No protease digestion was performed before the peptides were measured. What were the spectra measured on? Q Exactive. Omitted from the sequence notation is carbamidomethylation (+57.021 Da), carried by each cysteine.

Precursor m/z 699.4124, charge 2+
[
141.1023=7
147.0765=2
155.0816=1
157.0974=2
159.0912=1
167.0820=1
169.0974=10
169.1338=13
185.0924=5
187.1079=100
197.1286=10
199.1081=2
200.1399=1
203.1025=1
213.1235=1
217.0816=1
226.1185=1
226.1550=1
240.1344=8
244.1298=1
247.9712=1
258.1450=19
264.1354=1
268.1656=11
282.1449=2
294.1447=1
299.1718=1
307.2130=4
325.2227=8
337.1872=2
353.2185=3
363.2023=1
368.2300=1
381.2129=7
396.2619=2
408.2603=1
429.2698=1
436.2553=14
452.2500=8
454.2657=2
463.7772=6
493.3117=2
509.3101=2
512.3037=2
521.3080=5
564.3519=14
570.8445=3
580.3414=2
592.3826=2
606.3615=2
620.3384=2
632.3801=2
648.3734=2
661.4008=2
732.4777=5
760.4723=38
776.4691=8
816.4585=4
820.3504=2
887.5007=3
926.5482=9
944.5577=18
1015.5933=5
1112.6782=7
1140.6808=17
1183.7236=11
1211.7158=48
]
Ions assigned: 187.1079 y2, 258.1450 y3, 454.2657 y5, 226.1550 b2, 325.2227 b3, 493.3117 b5, 564.3519 b6, 661.4008 b7, 760.4723 b8, 429.2698 b9²⁺, 944.5577 b10, 521.3080 b11²⁺, 1140.6808 b12, 570.8445 b12²⁺, 1211.7158 b13, 606.3615 b13²⁺, 169.0974 y2-H2O, 240.1344 y3-H2O, 620.3384 y7-H2O, 816.4585 y9-H2O, 887.5007 y10-H2O, 307.2130 b3-H2O, 926.5482 b10-H2O, 463.7772 b10-H2O²⁺, 512.3037 b11-H2O²⁺, 732.4777 a8, 1112.6782 a12, 1183.7236 a13, 157.0974 internal-PS-CO, 167.0820 internal-PS-H2O, 169.1338 internal-PV-CO, 185.0924 internal-PS, 197.1286 internal-PV, 264.1354 internal-PSP-H2O, 268.1656 internal-VPA, 282.1449 internal-PSP, 337.1872 internal-PAAP, 381.2129 internal-PVPS, 436.2553 internal-PVPAA, 452.2500 internal-PSPVA
Likeliest peptide: KPVPAAPVPSPVAPA 0.99
Modifications: none | Calculated mass: 1396.8078 Da | Cleavages seen: 11 of 14 | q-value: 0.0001 | Source protein: Jupiter microtubule associated homolog 1 (Jpt1, P97825) | Protein positions: 122-136 | Organism: Mus musculus | Precursor neutral mass: 1396.810 Da | Order not shown by the fragments: K1-P2, P4-A5, P14-A15